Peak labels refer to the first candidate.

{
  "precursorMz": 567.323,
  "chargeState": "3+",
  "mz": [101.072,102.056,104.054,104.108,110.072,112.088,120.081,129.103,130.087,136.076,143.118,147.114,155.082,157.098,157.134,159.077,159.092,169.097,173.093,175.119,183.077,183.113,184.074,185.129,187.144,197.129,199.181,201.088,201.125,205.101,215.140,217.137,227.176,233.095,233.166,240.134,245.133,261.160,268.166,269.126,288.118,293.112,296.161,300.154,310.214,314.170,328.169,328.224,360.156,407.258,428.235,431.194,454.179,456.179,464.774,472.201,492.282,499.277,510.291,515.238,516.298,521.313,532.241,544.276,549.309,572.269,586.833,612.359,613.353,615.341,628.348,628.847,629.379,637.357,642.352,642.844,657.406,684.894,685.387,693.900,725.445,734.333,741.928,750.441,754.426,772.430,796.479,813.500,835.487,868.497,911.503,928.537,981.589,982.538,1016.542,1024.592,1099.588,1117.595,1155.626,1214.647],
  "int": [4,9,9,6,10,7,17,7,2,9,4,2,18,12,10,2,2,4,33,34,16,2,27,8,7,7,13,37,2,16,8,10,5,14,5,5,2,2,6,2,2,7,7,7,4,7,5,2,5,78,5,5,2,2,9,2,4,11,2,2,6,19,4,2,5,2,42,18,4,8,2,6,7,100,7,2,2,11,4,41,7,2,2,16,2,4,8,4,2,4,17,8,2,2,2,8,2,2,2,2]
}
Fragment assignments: a1 102.056; imm. M 104.054; imm. R-NH3 112.088; AL-CO internal 157.134; a2 173.093; y1 175.119; b2-H2O 183.077; AL internal 185.129; LT-CO internal 187.144; LT-H2O internal 197.129; LL-CO internal 199.181; b2 201.088; TM-CO internal 205.101; LT internal 215.140; MI-CO internal 217.137; LL internal 227.176; TM internal 233.095; MI internal 245.133; b3-H2O 296.161; IDA internal 300.154; LLT-H2O internal 310.214; b3 314.170; LLT internal 328.224; y7 2+ 407.258; y3-NH3 428.235; MIDA internal 431.194; y8 2+ 464.774; y4-NH3 499.277; b5-H2O 510.291; y4 516.298; y9 2+ 521.313; y10 2+ 586.833; y5-NH3 612.359; y11-H2O 2+ 628.348; y11-NH3 2+ 628.847; y5 629.379; y11 2+ 637.357; y12-H2O 2+ 684.894; y12-NH3 2+ 685.387; y12 2+ 693.900; y6-NH3 725.445; y13-NH3 2+ 741.928; y13 2+ 750.441; b7-H2O 754.426; b7 772.430; y7-NH3 796.479; y7 813.500; y8-NH3 911.503; y8 928.537; y9-NH3 1024.592; y10-NH3 1155.626
Peptide matches:
1. EALLTMIDAILANRR [99%]
Elemental formula: C73H130N22O22S; Backbone bonds with an ion: 10 of 14; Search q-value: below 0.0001; Protein: Ras guanyl-nucleotide exchange factor RasGEF (NCU01782, Q7RYJ8); Order taken from the database: E1-A2, A9-I10, A12-R14

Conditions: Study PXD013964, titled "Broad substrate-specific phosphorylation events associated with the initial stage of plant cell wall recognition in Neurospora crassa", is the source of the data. The sample was sourced from Neurospora crassa. Sample conditions: strain: FGSC 2489; genotype: wild type; medium: Vogel's salts, pre-grown on 2% sucrose; treatment: D-xylose; dose: 2 mM; time: 2 minute. enzyme=trypsin. Which instrument? Q Exactive.